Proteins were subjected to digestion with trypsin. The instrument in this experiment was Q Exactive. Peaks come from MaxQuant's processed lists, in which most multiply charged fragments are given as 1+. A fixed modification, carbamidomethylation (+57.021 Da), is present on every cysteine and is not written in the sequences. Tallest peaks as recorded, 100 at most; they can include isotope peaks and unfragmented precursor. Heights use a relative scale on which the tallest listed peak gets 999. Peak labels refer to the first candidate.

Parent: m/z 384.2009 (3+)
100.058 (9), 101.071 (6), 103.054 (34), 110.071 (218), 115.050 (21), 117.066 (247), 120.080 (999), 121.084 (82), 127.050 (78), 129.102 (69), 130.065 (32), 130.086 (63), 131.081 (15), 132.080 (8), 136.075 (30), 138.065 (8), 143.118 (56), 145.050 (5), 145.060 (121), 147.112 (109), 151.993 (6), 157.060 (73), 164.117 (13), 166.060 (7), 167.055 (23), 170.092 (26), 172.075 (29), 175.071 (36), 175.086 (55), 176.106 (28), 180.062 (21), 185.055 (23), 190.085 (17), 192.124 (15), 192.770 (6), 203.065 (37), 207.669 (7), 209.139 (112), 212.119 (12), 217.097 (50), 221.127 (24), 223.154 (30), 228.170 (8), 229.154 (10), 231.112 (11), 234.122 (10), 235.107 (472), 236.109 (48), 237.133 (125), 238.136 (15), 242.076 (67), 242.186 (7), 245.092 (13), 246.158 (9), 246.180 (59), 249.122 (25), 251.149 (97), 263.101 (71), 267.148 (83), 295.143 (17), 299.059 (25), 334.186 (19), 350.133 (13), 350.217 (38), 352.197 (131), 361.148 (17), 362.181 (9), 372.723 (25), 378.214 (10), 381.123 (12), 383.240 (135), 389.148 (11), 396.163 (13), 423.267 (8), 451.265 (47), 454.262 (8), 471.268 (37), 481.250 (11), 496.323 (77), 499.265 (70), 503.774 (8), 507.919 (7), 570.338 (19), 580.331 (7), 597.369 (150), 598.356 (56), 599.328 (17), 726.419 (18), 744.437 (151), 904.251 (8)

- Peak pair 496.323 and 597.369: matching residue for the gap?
  The gap amounts to 101.046; the matching residue is threonine (T) at residue mass 101.048.

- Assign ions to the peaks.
  147.112 = y1 +K, 246.180 = y2 +V, 192.124 = y3²⁺ +H, 496.323 = y4 +L, 597.369 = y5 +T, 744.437 = y6 +F, 372.723 = y6²⁺, 503.774 = y8²⁺ +DF, 145.060 = b2 +GS, 129.102 = y1-H2O, 130.086 = y1-NH3, 228.170 = y2-H2O, 229.154 = y2-NH3, 127.050 = b2-H2O, 242.076 = b3-H2O, 389.148 = b4-H2O, 117.066 = a2, 175.071 = int(SD-CO), 185.055 = int(SD-H2O), 203.065 = int(SD), 209.139 = int(HV-CO), 221.127 = int(FT-CO), 223.154 = int(LH-CO), 231.112 = int(FT-H2O), 235.107 = int(DF-CO), 237.133 = int(HV), 249.122 = int(FT), 251.149 = int(LH), 263.101 = int(DF), 267.148 = int(FF-CO), 295.143 = int(FF), 334.186 = int(TLH-H2O), 350.133 = int(SDF), 350.217 = int(LHV), 352.197 = int(TLH), 451.265 = int(TLHV), 499.265 = int(FTLH), 110.071 = imm(H), 120.080 = imm(F), 121.084 = imm(F)+i, 236.109 = int(DF-CO)+i, 238.136 = int(HV)+i

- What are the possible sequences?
  - GSDFFTLHVK	0.99

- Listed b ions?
  b2.

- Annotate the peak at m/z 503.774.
  The peak at m/z 503.774 is y8²⁺: the last 8 residues (DFFTLHVK), charge 2+.

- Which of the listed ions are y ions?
  y1, y2, y3, y4, y5, y6 and y8.